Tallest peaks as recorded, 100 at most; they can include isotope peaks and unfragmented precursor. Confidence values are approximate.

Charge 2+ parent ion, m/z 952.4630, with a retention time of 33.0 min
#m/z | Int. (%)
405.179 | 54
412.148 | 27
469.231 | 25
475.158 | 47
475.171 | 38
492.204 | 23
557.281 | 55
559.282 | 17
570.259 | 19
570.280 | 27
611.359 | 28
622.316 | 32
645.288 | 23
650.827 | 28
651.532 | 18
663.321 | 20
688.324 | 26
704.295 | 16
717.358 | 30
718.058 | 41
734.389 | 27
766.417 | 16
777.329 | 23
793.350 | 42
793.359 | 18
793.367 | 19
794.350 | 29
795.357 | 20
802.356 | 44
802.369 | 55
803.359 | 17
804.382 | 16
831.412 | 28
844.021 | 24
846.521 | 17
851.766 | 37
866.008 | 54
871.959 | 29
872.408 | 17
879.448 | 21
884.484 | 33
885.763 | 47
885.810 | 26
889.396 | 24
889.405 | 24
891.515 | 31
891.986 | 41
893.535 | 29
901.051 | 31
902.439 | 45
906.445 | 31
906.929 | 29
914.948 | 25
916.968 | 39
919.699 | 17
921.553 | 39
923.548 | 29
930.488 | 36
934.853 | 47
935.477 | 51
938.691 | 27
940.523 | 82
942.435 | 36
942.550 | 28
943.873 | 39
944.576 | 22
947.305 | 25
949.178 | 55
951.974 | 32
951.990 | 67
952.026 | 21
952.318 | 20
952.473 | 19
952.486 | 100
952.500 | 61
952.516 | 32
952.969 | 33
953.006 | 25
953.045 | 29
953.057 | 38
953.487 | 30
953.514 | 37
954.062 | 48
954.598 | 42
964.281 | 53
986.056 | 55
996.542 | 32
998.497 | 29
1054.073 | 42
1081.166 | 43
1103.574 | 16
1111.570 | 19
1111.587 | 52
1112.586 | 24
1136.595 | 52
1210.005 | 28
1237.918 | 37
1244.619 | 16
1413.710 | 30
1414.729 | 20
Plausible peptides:
#1 (+42.01)-STARTENPVIMGLSSQNG [90%]
Mods: acetylation on the N-terminus
Calculated mass: 1902.9105 Da
Precursor error: +0.5 ppm
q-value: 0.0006
Species: Mus musculus
Neutral mass: 1902.911 Da
Order not shown by the fragments: S1-T5, P8-V9, M11-L13, S15-N17
Annotation:
m/z 802.369: b7
m/z 405.179: y4
m/z 793.350: y8
m/z 475.171: y5-NH3
m/z 906.445: y9
m/z 794.350: y8 iso1
m/z 998.497: b9
m/z 688.324: b6
m/z 914.948: b17^2
m/z 889.405: y9-NH3
m/z 492.204: y5
m/z 645.288: y7-NH3
m/z 795.357: y8 iso2
m/z 1111.570: b10
m/z 559.282: b5

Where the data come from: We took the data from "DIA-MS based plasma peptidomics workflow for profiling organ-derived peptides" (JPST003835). Species sampled: Mus musculus. Sample conditions: material: liver; extract: endogenous peptide extract. Undigested sample; no protease applied. Which instrument? timsTOF HT.